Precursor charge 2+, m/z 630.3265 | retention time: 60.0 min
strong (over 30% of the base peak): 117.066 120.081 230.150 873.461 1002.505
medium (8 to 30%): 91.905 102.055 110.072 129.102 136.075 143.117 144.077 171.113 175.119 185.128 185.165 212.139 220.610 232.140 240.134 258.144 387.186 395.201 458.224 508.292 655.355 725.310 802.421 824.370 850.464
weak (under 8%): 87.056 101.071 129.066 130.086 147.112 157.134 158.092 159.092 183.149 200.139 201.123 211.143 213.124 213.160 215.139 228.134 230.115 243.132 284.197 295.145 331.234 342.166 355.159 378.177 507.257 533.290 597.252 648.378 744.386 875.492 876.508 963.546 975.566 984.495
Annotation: 102.055 imm E, 117.066 a1, 120.081 imm F, 136.075 imm Y, 158.092 y1-NH3, 175.119 y1, 215.139 internal-LE-CO, 230.150 a2, 232.140 y2, 240.134 b2-H2O, 243.132 internal-LE, 258.144 b2, 295.145 internal-FF, 378.177 y3-NH3, 387.186 b3, 395.201 y3, 458.224 b4, 508.292 y4, 655.355 y5, 802.421 y6, 873.461 y7, 984.495 y8-H2O, 1002.505 y8
ID: [Carbamidomethyl]-SLEAFFLYGR [0.70]; alternatively other [0.30]

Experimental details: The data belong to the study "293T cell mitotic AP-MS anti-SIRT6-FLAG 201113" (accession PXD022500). The analysed material came from Homo sapiens. Experimental condition: strain: HEK293T; material: cells; treatment: paclitaxel (mitotic arrest); time: mitosis; medium: DMEM with 10% fetal bovine serum; extract: anti-FLAG immunoprecipitation, in-gel digest. Proteins were subjected to digestion with trypsin. Instrument: Q Exactive HF (fragmentation by HCD).